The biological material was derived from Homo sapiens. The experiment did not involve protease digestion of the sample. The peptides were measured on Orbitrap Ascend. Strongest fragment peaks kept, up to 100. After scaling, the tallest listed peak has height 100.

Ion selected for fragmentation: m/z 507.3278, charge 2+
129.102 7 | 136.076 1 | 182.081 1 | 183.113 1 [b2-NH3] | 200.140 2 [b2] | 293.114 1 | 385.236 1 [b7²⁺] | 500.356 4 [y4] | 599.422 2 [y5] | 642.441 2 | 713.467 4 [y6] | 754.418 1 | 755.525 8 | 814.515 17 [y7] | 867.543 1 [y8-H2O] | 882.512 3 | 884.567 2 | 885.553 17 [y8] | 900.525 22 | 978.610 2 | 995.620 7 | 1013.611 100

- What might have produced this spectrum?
    KATNVVRLL - 0.99

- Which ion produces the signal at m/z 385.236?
  m/z 385.236 corresponds to b7²⁺, i.e. the first 7 residues (KATNVVR), charge 2+.

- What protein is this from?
  UDP-glucose:glycoprotein glucosyltransferase 2 (UGGT2, Q9NYU1), residues 5 to 13.